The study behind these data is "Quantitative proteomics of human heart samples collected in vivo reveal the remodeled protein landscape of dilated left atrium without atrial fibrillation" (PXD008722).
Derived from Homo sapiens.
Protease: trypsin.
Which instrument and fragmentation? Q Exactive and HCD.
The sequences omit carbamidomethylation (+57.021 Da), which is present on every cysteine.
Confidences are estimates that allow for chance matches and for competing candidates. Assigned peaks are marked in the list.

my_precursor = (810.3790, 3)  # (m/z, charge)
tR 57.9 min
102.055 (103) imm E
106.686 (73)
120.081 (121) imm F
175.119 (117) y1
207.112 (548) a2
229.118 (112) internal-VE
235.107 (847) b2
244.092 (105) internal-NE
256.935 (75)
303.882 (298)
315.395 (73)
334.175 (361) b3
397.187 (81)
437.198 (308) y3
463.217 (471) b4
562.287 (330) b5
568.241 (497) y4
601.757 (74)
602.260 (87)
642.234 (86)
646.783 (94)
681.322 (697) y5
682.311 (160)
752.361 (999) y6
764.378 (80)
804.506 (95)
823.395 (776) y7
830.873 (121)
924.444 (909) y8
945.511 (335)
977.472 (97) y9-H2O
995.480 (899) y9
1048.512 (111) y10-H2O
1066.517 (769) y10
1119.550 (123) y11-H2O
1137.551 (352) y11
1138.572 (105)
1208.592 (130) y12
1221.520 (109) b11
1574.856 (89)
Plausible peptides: {"SFVEVNEEGTEAAAATAAIMMMR": "secure"}
Monoisotopic mass: 2428.1073 Da | Bonds covered: 15 of 22 | Protein's organism: Homo sapiens | Neutral mass: 2428.115 Da